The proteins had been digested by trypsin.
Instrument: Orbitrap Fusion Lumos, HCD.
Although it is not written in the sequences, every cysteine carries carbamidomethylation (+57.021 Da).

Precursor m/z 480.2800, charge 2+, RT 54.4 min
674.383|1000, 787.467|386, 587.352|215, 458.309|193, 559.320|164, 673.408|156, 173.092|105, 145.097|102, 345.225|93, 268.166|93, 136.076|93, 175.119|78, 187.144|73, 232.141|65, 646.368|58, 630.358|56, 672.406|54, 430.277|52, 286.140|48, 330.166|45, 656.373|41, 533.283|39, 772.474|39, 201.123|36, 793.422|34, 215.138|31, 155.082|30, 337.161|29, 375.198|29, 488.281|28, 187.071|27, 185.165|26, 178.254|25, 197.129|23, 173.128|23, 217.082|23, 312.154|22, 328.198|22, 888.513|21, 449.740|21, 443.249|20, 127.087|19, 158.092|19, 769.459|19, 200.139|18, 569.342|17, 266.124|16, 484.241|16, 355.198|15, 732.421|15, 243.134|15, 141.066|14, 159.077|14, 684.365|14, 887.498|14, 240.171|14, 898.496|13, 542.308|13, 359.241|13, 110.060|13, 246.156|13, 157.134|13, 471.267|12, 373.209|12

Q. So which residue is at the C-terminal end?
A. R, arginine.

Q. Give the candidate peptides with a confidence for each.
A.
* ATISEIIGR (prob. 99%)

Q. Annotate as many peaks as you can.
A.
mz,ion
175.119,y1 +R
232.141,y2 +G
345.225,y3 +I
458.309,y4 +I
587.352,y5 +E
674.383,y6 +S
787.467,y7 +I
888.513,y8 +T
173.092,b2 +AT
373.209,b4 +IS
158.092,y1-NH3
328.198,y3-NH3
569.342,y5-H2O
656.373,y6-H2O
769.459,y7-H2O
155.082,b2-H2O
268.166,b3-H2O
355.198,b4-H2O
484.241,b5-H2O
145.097,a2
173.128,int(IS-CO)
187.144,int(TI-CO)
197.129,int(TI-H2O)
201.123,int(IS)
215.138,int(TI)
217.082,int(SE)
243.134,int(EI)
312.154,int(ISE-H2O)
330.166,int(ISE)
443.249,int(ISEI)
Probably co-isolated: GHAAPVLYAALAER [z=3] - b3 266.124, b4 337.161, y3 375.198, y4 488.281, b6 533.283, y5 559.320, y6 630.358, b7 646.368, y7 793.422